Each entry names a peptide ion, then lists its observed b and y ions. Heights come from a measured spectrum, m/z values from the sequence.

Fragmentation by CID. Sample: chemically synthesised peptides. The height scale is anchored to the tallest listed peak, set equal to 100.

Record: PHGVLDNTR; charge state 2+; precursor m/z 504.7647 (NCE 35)
1) 774.41 100% <y7>
2) 390.21 84% <y3>
3) 456.24 61% <y8^2+>
4) 235.12 57% <b2>
5) 911.47 43% <y8>
6) 733.36 27% <b7>
7) 618.32 24% <y5>
8) 391.21 20% <b4>
9) 619.32 16% <b6>
10) 717.39 10% <y6>
11) 175.12 9% <y1>
12) 292.14 7% <b3>
13) 276.17 7% <y2>
14) 417.71 6% <b8^2+>
15) 310.16 4% <b6^2+>
16) 387.71 4% <y7^2+>
17) 834.41 3% <b8>
18) 367.19 2% <b7^2+>
19) 359.20 1% <y6^2+>
20) 253.12 1% <y4^2+>
21) 196.11 1% <b4^2+>

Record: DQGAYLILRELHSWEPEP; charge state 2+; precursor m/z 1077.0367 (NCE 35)
1) 1019.51 100% <b17^2+>
2) 1019.52 100% <y17^2+>
3) 906.46 39% <b15^2+>
4) 1409.75 33% <b12>
5) 1811.91 30% <b15>
6) 1272.69 22% <b11>
7) 1682.86 14% <b14>
8) 955.49 13% <y16^2+>
9) 881.38 12% <y7>
10) 748.90 11% <b13^2+>
11) 1030.57 9% <b9>
12) 1279.61 9% <y10>
13) 342.17 8% <y3>
14) 1123.51 7% <y9>
15) 657.29 7% <y5>
16) 1496.79 6% <b13>
17) 926.98 6% <y15^2+>
18) 744.32 6% <y6>
19) 1159.61 5% <b10>
20) 994.46 5% <y8>
21) 705.38 4% <b12^2+>
22) 891.46 4% <y14^2+>
23) 874.47 4% <b8>
24) 1392.69 3% <y11>
25) 696.85 3% <y11^2+>
26) 1505.77 2% <y12>
27) 1618.86 2% <y13>
28) 753.39 1% <y12^2+>
29) 648.30 1% <b6>
30) 809.93 1% <y13^2+>
31) 535.21 1% <b5>
32) 562.26 1% <y9^2+>
33) 471.21 1% <y4>
34) 640.31 1% <y10^2+>
35) 1781.92 1% <y14>
36) 841.94 1% <b14^2+>

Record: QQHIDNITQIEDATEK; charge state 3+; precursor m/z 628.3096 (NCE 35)
1) 692.31 100% <y6>
2) 467.23 84% <y8^2+>
3) 805.39 78% <y7>
4) 933.45 56% <y8>
5) 596.31 41% <b10^2+>
6) 539.77 36% <b9^2+>
7) 849.42 32% <b7>
8) 1034.50 26% <y9>
9) 475.74 26% <b8^2+>
10) 563.27 25% <y5>
11) 660.83 23% <b11^2+>
12) 753.86 12% <b13^2+>
13) 403.20 11% <y7^2+>
14) 950.47 11% <b8>
15) 868.91 11% <b15^2+>
16) 377.20 10% <y3>
17) 718.34 9% <b12^2+>
18) 736.34 9% <b6>
19) 804.39 7% <b14^2+>
20) 448.24 6% <y4>
21) 574.30 5% <y10^2+>
22) 1078.53 5% <b9>
23) 394.18 5% <b3>
24) 745.37 5% <y13^2+>
25) 368.67 3% <b6^2+>
26) 276.16 2% <y2>
27) 507.27 1% <b4>
28) 813.90 1% <y14^2+>
29) 688.83 1% <y12^2+>
30) 257.12 1% <b2>
31) 346.66 1% <y6^2+>
32) 311.65 1% <b5^2+>
33) 877.93 1% <y15^2+>
34) 1147.58 1% <y10>
35) 1261.63 1% <y11>
36) 1191.61 1% <b10>
37) 282.14 1% <y5^2+>
38) 254.14 1% <b4^2+>
39) 622.29 1% <b5>
40) 224.62 1% <y4^2+>
41) 1320.65 1% <b11>
42) 631.32 1% <y11^2+>
43) 1489.74 1% <y13>
44) 189.11 1% <y3^2+>
45) 1376.65 1% <y12>

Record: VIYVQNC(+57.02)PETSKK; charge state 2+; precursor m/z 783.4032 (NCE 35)
1) 677.33 100% <y11^2+>
2) 963.46 42% <y8>
3) 1091.52 39% <y9>
4) 689.38 31% <y6>
5) 595.80 23% <y10^2+>
6) 849.41 21% <y7>
7) 1190.58 20% <y10>
8) 376.22 18% <b3>
9) 1353.65 16% <y11>
10) 733.87 12% <y12^2+>
11) 463.29 8% <y4>
12) 877.42 7% <b7>
13) 546.26 6% <y9^2+>
14) 475.29 6% <b4>
15) 362.24 6% <y3>
16) 717.39 4% <b6>
17) 603.35 3% <b5>
18) 1103.52 3% <b9>
19) 1204.57 2% <b10>
20) 1291.60 1% <b11>
21) 275.21 1% <y2>
22) 592.33 1% <y5>
23) 1419.69 1% <b12>
24) 482.23 1% <y8^2+>
25) 710.35 1% <b12^2+>
26) 974.48 1% <b8>
27) 345.20 1% <y6^2+>
28) 425.21 1% <y7^2+>
29) 1466.73 1% <y12>

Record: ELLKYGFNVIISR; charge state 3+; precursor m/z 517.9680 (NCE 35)
1) 488.32 100% <y4>
2) 375.24 79% <y3>
3) 534.80 47% <y9^2+>
4) 244.66 21% <y4^2+>
5) 655.39 18% <y11^2+>
6) 262.15 14% <y2>
7) 589.33 10% <b10^2+>
8) 587.39 9% <y5>
9) 483.26 9% <b8^2+>
10) 598.84 7% <y10^2+>
11) 453.26 6% <y8^2+>
12) 351.22 6% <y6^2+>
13) 532.79 6% <b9^2+>
14) 294.20 6% <y5^2+>
15) 243.13 5% <b2>
16) 484.31 4% <b4>
17) 701.43 3% <y6>
18) 424.75 3% <y7^2+>
19) 647.38 3% <b5>
20) 175.12 3% <y1>
21) 645.88 2% <b11^2+>
22) 689.39 2% <b12^2+>
23) 1064.58 2% <b9>
24) 356.22 1% <b3>
25) 851.47 1% <b7>
26) 704.40 1% <b6>
27) 965.51 1% <b8>
28) 352.70 1% <b6^2+>
29) 711.93 1% <y12^2+>
30) 848.50 1% <y7>
31) 188.12 1% <y3^2+>
32) 324.19 1% <b5^2+>
33) 905.52 1% <y8>
34) 1177.66 1% <b10>

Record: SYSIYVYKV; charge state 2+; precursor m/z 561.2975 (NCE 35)
1) 502.76 100% <b8^2+>
2) 871.49 41% <y7>
3) 1004.51 28% <b8>
4) 876.41 27% <b7>
5) 713.35 26% <b6>
6) 671.38 19% <y5>
7) 251.10 17% <b2>
8) 614.28 12% <b5>
9) 451.22 12% <b4>
10) 409.24 9% <y3>
11) 508.31 8% <y4>
12) 246.18 7% <y2>
13) 338.13 5% <b3>
14) 784.46 5% <y6>
15) 517.78 1% <y8^2+>

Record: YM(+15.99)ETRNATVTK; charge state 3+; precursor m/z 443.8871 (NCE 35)
1) 510.28 100% <y9^2+>
2) 583.80 32% <y10^2+>
3) 311.11 10% <b2>
4) 395.23 5% <y7^2+>
5) 492.22 4% <b8^2+>
6) 248.16 4% <y2>
7) 349.15 4% <b5^2+>
8) 147.11 3% <y1>
9) 448.28 3% <y4>
10) 347.23 3% <y3>
11) 406.17 3% <b6^2+>
12) 633.36 3% <y6>
13) 519.31 2% <y5>
14) 445.76 2% <y8^2+>
15) 592.27 2% <b10^2+>
16) 541.75 1% <b9^2+>
17) 983.43 1% <b8>
18) 317.18 1% <y6^2+>
19) 697.30 1% <b5>
20) 882.38 1% <b7>
21) 1082.49 1% <b9>
22) 811.34 1% <b6>
23) 174.12 1% <y3^2+>
24) 224.64 1% <y4^2+>
25) 260.16 1% <y5^2+>
26) 440.15 1% <b3>
27) 789.46 1% <y7>
28) 1019.55 1% <y9>
29) 890.51 1% <y8>
30) 124.58 1% <y2^2+>

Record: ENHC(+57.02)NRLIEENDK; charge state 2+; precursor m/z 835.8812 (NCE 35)
1) 771.36 100% <y12^2+>
2) 762.83 62% <b12^2+>
3) 634.27 25% <y5>
4) 714.34 24% <y11^2+>
5) 1037.49 22% <b8>
6) 1166.54 18% <b9>
7) 505.23 13% <y4>
8) 376.18 12% <y3>
9) 1295.58 12% <b10>
10) 705.31 11% <b11^2+>
11) 924.41 10% <b7>
12) 747.35 8% <y6>
13) 811.33 7% <b6>
14) 648.29 7% <b10^2+>
15) 1130.58 5% <y9>
16) 1524.65 5% <b12>
17) 1016.54 5% <y8>
18) 1409.62 4% <b11>
19) 583.77 3% <b9^2+>
20) 860.44 3% <y7>
21) 1290.61 3% <y10>
22) 541.18 2% <b4>
23) 262.14 2% <y2>
24) 462.71 2% <b7^2+>
25) 406.17 2% <b6^2+>
26) 519.25 2% <b8^2+>
27) 655.23 1% <b5>
28) 381.15 1% <b3>
29) 374.18 1% <y6^2+>
30) 1427.67 1% <y11>
31) 244.09 1% <b2>

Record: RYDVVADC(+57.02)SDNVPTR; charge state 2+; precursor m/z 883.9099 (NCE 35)
1) 819.40 100% <b7>
2) 948.42 90% <y8>
3) 586.33 82% <y5>
4) 1181.49 72% <b10>
5) 1332.62 40% <y12>
6) 435.20 33% <b3>
7) 1394.60 14% <b12>
8) 1233.55 12% <y11>
9) 373.22 10% <y3>
10) 1063.45 8% <y9>
11) 704.37 8% <b6>
12) 1134.48 8% <y10>
13) 746.33 7% <b13^2+>
14) 1295.53 6% <b11>
15) 534.27 5% <b4>
16) 633.34 5% <b5>
17) 1447.65 4% <y13>
18) 472.29 4% <y4>
19) 1610.71 4% <y14>
20) 320.17 4% <b2>
21) 1491.65 4% <b13>
22) 1592.70 3% <b14>
23) 788.39 3% <y7>
24) 648.27 3% <b11^2+>
25) 979.43 2% <b8>
26) 701.36 2% <y6>
27) 1066.46 2% <b9>
28) 697.80 2% <b12^2+>
29) 805.86 2% <y14^2+>
30) 532.23 1% <y9^2+>
31) 276.17 1% <y2>
32) 796.85 1% <b14^2+>
33) 724.33 1% <y13^2+>
34) 410.20 1% <b7^2+>
35) 591.25 1% <b10^2+>
36) 490.22 1% <b8^2+>
37) 617.28 1% <y11^2+>